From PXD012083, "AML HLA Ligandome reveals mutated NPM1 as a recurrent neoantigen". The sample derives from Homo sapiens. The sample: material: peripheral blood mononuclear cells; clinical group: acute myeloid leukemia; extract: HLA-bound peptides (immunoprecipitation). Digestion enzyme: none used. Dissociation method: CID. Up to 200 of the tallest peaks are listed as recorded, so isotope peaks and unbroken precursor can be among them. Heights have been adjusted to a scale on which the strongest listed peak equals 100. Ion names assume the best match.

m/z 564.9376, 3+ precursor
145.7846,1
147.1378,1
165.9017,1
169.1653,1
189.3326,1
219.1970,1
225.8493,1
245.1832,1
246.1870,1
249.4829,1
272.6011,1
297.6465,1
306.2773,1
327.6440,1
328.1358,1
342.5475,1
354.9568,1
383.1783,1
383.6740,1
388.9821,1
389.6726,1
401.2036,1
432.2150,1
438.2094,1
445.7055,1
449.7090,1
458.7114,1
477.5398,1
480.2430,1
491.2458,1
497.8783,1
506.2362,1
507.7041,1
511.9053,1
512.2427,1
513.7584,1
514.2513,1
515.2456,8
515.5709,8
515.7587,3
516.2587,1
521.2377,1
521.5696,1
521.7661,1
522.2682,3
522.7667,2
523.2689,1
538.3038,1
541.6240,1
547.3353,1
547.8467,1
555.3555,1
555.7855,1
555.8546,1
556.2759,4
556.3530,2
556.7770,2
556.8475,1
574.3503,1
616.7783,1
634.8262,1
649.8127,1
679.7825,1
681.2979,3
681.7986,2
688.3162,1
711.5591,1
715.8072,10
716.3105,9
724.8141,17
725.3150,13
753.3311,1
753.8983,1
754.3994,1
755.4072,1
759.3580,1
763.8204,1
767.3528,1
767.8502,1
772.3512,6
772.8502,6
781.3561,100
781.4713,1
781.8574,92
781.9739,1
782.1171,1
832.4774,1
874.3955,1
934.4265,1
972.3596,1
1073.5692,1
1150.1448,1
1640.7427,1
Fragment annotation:
y2	245.1832
y8	934.4265
b6	759.3580
b7	874.3955
b10²⁺	616.7783
b11²⁺	681.2979
b12²⁺	724.8141
b13²⁺	781.3561
y7-H2O²⁺	401.2036
y8-H2O²⁺	458.7114
b12-H2O²⁺	715.8072
b13-H2O²⁺	772.3512
y2+i	246.1870
b11²⁺+i	681.7986
b12-H2O²⁺+i	716.3105
b12²⁺+i	725.3150
b13-H2O²⁺+i	772.8502
b13²⁺+i	781.8574
Assignment: KELQEMDKDDESLI 0.60